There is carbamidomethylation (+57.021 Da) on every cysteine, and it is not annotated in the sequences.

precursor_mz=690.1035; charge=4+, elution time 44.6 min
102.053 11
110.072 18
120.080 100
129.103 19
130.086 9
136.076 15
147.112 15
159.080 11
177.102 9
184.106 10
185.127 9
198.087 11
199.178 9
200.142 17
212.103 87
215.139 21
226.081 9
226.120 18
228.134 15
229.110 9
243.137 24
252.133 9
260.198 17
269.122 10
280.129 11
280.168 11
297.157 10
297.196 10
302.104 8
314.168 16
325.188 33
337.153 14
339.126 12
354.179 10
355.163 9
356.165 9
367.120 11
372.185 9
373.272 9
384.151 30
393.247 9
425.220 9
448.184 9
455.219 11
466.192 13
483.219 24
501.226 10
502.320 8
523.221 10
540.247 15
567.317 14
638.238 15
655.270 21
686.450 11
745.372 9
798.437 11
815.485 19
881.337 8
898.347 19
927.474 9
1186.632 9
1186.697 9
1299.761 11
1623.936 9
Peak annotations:
147.112	y1 +K
260.198	y2 +L
502.320	y4 +EL
686.450	y6 +AL
815.485	y7 +E
1299.761	y11
1623.936	y14 +PNI
501.226	b5
129.103	y1-H2O
130.086	y1-NH3
384.151	b4-H2O
483.219	b5-H2O
540.247	b6-H2O
655.270	b7-H2O
898.347	b10-H2O
325.188	int PNI
354.179	int ENK-H2O
372.185	int ENK
567.317	int PNILE
120.080	imm F
Peptide candidates:
#1 DATNVGDEGGFAPNILENKEALELLK 0.90
Chemical formula: C120H193N31O43 | Precursor error: -0.7 ppm | Matched intensity: 41% | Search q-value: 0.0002 | Source protein: Enolase (ENO1, A0A5F9CNK2) | Location: 301-326 | Measured neutral mass: 2756.385 Da

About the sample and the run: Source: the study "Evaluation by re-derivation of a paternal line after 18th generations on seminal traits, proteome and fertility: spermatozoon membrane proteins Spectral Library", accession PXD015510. The material is from Oryctolagus cuniculus cuniculus. Recorded for this sample: strain: paternal line R; material: spermatozoa. Protease for the digest: trypsin. The instrument was TripleTOF 5600.